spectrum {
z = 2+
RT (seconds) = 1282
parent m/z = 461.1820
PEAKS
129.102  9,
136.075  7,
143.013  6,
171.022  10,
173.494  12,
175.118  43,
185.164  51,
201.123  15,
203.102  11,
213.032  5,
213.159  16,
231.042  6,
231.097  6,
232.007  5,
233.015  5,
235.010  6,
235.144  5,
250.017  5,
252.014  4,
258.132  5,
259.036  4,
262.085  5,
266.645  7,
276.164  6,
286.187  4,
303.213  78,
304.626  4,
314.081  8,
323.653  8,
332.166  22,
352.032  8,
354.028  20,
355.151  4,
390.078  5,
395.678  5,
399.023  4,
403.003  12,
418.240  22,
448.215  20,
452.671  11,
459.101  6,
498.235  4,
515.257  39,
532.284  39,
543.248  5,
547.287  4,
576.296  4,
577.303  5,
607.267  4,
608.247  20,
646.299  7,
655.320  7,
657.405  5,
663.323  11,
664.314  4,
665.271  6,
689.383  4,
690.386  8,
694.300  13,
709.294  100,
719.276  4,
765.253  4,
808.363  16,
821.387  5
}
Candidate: C(pyrocam)DMNDKR
ID confidence: 75%
Observed mass: 920.349 Da
Interpreted peaks: 175.118 [y1], 231.042 [a2], 258.132 [y4-NH3^2], 259.036 [b2], 266.645 [y4^2], 286.187 [y2-NH3], 303.213 [y2], 323.653 [y5-NH3^2], 332.166 [y5^2], 390.078 [b3], 418.240 [y3], 452.671 [prec-NH3^2], 515.257 [y4-NH3], 532.284 [y4], 646.299 [y5-NH3], 663.323 [y5]

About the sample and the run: Taxon: Mus musculus. The study asks why tumor-associated macrophages cross-present antigens poorly, linking this to hyperactive lysosomal cysteine protease activity, and tests a lysosome-targeted DNA nanodevice (E64-DNA) that inhibits these proteases in mouse tumor models. Proteomics compared whole-cell lysates of M1 and M2 bone marrow-derived macrophages and sorted M1-like and M2-like tumor-associated macrophages. enzyme=trypsin. Peptides were fragmented with HCD and the spectra were recorded on Orbitrap Fusion Lumos.